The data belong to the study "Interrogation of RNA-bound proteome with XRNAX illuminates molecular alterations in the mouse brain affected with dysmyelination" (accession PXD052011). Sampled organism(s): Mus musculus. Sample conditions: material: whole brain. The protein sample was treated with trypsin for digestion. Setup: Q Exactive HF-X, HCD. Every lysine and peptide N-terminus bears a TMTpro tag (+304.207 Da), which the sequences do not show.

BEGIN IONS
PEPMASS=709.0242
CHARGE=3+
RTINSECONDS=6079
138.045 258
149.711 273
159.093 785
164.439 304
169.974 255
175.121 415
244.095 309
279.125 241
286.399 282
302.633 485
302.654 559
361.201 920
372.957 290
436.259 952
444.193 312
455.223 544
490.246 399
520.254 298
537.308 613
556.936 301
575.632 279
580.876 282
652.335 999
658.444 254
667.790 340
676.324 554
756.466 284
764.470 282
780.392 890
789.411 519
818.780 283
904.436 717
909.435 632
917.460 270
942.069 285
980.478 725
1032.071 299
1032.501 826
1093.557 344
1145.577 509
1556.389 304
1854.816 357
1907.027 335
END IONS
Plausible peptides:
  MTDQEAIQDLWQ[+0.9840]WR: 99%
Mods: deamidation on Q12
Calculated mass: 2124.0271 Da
Error: +11.1 ppm
Explained intensity: 57%
Cleavages seen: 13 of 13
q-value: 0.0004
Observed mass: 2124.051 Da
Residues the ladder does not order: none
Explained peaks: {"159.093": "W immonium", "175.121": "y1", "244.095": "internal-DQ", "361.201": "y2", "436.259": "b1", "490.246": "y3", "537.308": "b2", "652.335": "b3", "676.324": "y4", "780.392": "b4", "789.411": "y5", "904.436": "y6", "909.435": "b5", "980.478": "b6", "1032.501": "y7", "1093.557": "b7", "1145.577": "y8"}